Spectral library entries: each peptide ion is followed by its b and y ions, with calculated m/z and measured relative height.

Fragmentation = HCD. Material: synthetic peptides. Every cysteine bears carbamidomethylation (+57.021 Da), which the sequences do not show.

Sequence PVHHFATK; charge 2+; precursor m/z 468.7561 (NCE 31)
147.113	55	y1
197.128	39	b2
248.160	17	y2
319.198	9	y3
334.187	19	b3
345.180	7	b6++
370.696	100	y6++
420.230	27	y7++
466.266	27	y4
471.246	14	b4
603.325	54	y5
618.315	18	b5
689.352	15	b6
740.384	83	y6
790.399	11	b7
839.452	17	y7

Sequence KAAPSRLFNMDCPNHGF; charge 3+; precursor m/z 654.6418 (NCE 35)
166.086	32	y1
200.139	24	b2
223.108	13	y2
271.176	26	b3
286.135	3	y5++
360.167	100	y3
366.150	2	y6++
474.210	8	y4
493.283	6	b9++
558.803	3	b10++
571.262	39	y5
616.316	18	b11++
696.332	14	b12++
731.293	33	y6
744.858	3	b13++
797.848	8	y13++
801.879	14	b14++
846.375	50	y14++
871.515	3	b8
881.893	35	y15++
917.412	45	y16++
977.360	4	y8
985.558	4	b9
1091.403	3	y9
1231.625	5	b11

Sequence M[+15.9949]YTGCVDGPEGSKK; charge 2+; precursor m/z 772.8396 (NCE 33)
147.113	11	y1
275.208	9	y2
311.106	78	b2
362.240	6	y3
412.154	25	b3
419.261	22	y4
469.175	4	b4
538.756	5	y10++
567.266	16	y11++
617.790	23	y12++
629.206	4	b5
645.357	12	y6
699.322	11	y13++
702.378	100	y7
728.274	3	b6
817.405	49	y8
843.301	9	b7
916.473	34	y9
1076.504	17	y10
1133.526	71	y11
1234.573	83	y12
1397.637	8	y13

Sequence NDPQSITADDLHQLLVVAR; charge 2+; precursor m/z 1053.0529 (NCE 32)
175.119	21	y1
230.077	5	b2
246.156	13	y2
327.130	12	b3
345.224	23	y3
444.293	17	y4
455.188	10	b4
542.221	16	b5
557.377	11	y5
655.305	4	b6
670.461	14	y6
725.904	10	y13++
798.520	20	y7
825.962	13	y15++
935.578	30	y8
938.518	61	y17++
1048.663	24	y9
1163.690	20	y10
1278.716	30	y11
1349.754	37	y12
1450.801	100	y13
1563.885	16	y14
1650.917	21	y15

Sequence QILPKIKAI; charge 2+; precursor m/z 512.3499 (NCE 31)
132.102	22	y1
203.139	21	y2
242.150	41	b2
331.234	30	y3
335.237	50	y6++
355.234	13	b3
391.779	14	y7++
444.318	13	y4
446.803	10	b8++
572.413	14	y5
669.466	100	y6
693.466	3	b6
782.550	53	y7
895.634	3	y8

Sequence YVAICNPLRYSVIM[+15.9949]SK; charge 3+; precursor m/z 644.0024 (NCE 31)
147.113	46	y1
234.145	29	y2
263.139	65	b2
334.176	19	b3
381.180	23	y3
494.264	18	y4
593.333	8	y5
605.337	15	y10++
662.358	14	y11++
680.365	14	y6
742.373	44	y12++
798.915	22	y13++
834.434	100	y14++
843.428	30	y7
883.968	11	y15++
1209.666	4	y10

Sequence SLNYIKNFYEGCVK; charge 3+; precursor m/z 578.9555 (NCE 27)
136.075	42	imm Y
147.113	33	y1
201.123	37	b2
315.166	16	b3
463.233	19	y4
572.776	25	y9++
592.276	42	y5
629.318	39	y10++
710.850	23	y11++
755.339	27	y6
767.872	100	y12++
833.452	6	b7
902.408	9	y7
980.520	6	b8
1016.451	21	y8
1144.546	16	y9